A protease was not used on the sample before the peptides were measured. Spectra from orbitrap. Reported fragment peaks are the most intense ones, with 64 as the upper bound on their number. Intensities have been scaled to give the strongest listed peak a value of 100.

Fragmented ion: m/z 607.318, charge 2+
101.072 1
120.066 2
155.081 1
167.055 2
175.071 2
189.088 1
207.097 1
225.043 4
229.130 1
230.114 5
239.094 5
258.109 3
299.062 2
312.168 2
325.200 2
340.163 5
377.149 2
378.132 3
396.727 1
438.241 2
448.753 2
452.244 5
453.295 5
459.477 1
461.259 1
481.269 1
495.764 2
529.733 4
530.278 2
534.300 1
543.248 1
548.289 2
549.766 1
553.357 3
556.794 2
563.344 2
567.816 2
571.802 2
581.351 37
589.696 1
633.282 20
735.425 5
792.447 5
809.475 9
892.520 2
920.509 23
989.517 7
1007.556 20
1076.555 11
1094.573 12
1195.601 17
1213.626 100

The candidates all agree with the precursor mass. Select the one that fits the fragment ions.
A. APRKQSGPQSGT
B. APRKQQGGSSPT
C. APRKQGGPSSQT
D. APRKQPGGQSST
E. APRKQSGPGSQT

It is D, APRKQPGGQSST.

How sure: 0.99
Peak identities: 101.072 [immonium Q], 120.066 [y1], 155.081 [int(PG)], 175.071 [int(SS)], 189.088 [y2-H2O], 207.097 [y2], 325.200 [b3], 340.163 [int(QPGG)], 396.727 [b8++], 452.244 [b9-NH3++], 453.295 [b4], 495.764 [b10-NH3++], 553.357 [a5], 563.344 [b5-H2O], 571.802 [y11++], 581.351 [b5], 633.282 [y7], 735.425 [b7], 792.447 [b8], 892.520 [a9], 920.509 [b9], 989.517 [b10-H2O], 1007.556 [b10], 1076.555 [b11-H2O], 1094.573 [b11], 1213.626 [precursor]